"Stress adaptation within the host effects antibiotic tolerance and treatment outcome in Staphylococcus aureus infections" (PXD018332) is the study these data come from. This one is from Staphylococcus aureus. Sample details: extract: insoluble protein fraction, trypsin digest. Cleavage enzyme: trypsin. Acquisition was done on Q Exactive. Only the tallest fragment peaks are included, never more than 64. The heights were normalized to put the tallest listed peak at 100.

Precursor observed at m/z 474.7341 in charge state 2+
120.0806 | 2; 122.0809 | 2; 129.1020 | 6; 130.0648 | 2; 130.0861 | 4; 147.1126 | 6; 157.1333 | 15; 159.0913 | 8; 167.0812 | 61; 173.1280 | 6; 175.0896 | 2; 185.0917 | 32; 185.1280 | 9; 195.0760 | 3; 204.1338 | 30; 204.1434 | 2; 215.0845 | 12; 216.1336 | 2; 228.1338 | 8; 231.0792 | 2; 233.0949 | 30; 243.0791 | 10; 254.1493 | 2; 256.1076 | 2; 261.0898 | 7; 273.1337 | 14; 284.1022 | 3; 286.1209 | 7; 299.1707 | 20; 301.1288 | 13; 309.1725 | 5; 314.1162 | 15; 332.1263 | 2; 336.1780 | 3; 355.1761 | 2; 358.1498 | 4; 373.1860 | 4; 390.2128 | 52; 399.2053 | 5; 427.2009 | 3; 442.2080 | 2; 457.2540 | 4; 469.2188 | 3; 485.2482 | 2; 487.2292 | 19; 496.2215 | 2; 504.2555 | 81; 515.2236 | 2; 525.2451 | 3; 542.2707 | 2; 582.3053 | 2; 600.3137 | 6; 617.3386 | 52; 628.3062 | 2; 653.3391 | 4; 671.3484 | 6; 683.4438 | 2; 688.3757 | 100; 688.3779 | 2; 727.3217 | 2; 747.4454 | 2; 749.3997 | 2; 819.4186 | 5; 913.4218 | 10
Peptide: EMALNWGK
Confidence in the match: 99%
Could also be: nothing close
Mods: none; Molecular formula: C42H65N11O12S; Calculated mass: 947.4535 Da; Explained intensity: 60%; Order taken from the database: none
Peak labels:
120.0806 | 2 (n/a); 122.0809 | 2 (n/a); 129.1020 | 6 (y1-18); 130.0648 | 2 (n/a); 130.0861 | 4 (y1-17); 147.1126 | 6 (y1); 157.1333 | 15 (int AL-28); 159.0913 | 8 (W immonium); 167.0812 | 61 (n/a); 173.1280 | 6 (n/a); 175.0896 | 2 (n/a); 185.0917 | 32 (n/a); 185.1280 | 9 (int AL); 195.0760 | 3 (n/a); 204.1338 | 30 (y2); 204.1434 | 2 (n/a); 215.0845 | 12 (n/a); 216.1336 | 2 (n/a); 228.1338 | 8 (int LN); 231.0792 | 2 (n/a); 233.0949 | 30 (a2); 243.0791 | 10 (b2-18); 254.1493 | 2 (n/a); 256.1076 | 2 (n/a); 261.0898 | 7 (b2); 273.1337 | 14 (int NW-28); 284.1022 | 3 (n/a); 286.1209 | 7 (n/a); 299.1707 | 20 (int ALN); 301.1288 | 13 (int NW); 309.1725 | 5 (y5^2+); 314.1162 | 15 (b3-18); 332.1263 | 2 (b3); 336.1780 | 3 (y6-17^2+); 355.1761 | 2 (n/a); 358.1498 | 4 (int NWG); 373.1860 | 4 (y3-17); 390.2128 | 52 (y3); 399.2053 | 5 (n/a); 427.2009 | 3 (b4-18); 442.2080 | 2 (n/a); 457.2540 | 4 (n/a); 469.2188 | 3 (n/a); 485.2482 | 2 (int ALNW); 487.2292 | 19 (y4-17); 496.2215 | 2 (n/a); 504.2555 | 81 (y4); 515.2236 | 2 (n/a); 525.2451 | 3 (n/a); 542.2707 | 2 (n/a); 582.3053 | 2 (n/a); 600.3137 | 6 (y5-17); 617.3386 | 52 (y5); 628.3062 | 2 (n/a); 653.3391 | 4 (n/a); 671.3484 | 6 (y6-17); 683.4438 | 2 (n/a); 688.3757 | 100 (n/a); 688.3779 | 2 (y6); 727.3217 | 2 (b6-18); 747.4454 | 2 (n/a); 749.3997 | 2 (n/a); 819.4186 | 5 (y7); 913.4218 | 10 (n/a)